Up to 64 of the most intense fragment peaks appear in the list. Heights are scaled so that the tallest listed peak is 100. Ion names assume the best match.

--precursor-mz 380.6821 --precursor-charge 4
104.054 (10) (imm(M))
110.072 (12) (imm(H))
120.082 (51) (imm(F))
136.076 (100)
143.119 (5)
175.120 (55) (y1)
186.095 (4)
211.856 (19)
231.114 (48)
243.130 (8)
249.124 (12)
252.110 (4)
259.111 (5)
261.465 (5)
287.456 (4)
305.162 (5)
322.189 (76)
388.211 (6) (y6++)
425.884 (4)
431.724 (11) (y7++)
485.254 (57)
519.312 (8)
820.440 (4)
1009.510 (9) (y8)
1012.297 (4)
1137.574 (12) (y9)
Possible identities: {"MNHQFSSLERDR": "90%"}
Theoretical neutral mass: 1518.6998 Da; Mass error: -0.3 ppm; Taxon: Bacillus subtilis

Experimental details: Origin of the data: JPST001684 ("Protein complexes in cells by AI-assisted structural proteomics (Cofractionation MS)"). Organism(s): Bacillus subtilis subsp. subtilis str. 168. Sample details: strain: 168. The proteins were cleaved with trypsin. Run on Q Exactive.